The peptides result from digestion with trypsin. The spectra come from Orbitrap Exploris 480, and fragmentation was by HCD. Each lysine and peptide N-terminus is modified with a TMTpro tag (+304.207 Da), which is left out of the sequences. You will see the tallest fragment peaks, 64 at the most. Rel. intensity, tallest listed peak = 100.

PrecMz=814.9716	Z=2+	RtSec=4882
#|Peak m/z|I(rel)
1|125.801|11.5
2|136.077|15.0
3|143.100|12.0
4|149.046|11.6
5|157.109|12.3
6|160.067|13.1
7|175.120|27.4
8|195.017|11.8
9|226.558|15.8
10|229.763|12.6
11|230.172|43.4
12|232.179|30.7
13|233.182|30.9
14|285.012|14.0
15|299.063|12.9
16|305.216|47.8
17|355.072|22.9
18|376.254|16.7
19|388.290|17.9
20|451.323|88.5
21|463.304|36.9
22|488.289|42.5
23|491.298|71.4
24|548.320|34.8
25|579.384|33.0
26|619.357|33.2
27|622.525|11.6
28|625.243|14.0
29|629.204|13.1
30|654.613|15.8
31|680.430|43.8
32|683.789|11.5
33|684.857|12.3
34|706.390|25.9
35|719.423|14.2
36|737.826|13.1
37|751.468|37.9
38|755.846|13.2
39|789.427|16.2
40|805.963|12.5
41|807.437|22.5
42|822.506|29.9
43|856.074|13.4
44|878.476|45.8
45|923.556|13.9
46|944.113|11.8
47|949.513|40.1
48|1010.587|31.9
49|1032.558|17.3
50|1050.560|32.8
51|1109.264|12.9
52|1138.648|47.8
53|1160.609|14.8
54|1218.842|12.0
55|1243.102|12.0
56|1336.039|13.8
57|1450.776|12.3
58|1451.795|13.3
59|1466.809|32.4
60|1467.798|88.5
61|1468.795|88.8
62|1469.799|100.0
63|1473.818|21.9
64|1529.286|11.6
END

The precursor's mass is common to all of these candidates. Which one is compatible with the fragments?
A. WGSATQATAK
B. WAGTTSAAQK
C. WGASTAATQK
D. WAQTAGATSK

Selected: C, WGASTAATQK.

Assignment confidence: confident
Fragment annotation: whole tag = 305.216 | y1 = 451.323 | a1 = 463.304 | b1 = 491.298 | b2 = 548.320 | y2 = 579.384 | b3 = 619.357 | y3 = 680.430 | b4 = 706.390 | y4 = 751.468 | b5-18 = 789.427 | precursor-18^2+ = 805.963 | b5 = 807.437 | y5 = 822.506 | b6 = 878.476 | y6 = 923.556 | b7 = 949.513 | y7 = 1010.587 | b8-18 = 1032.558 | b8 = 1050.560 | y9 = 1138.648 | b9-18 = 1160.609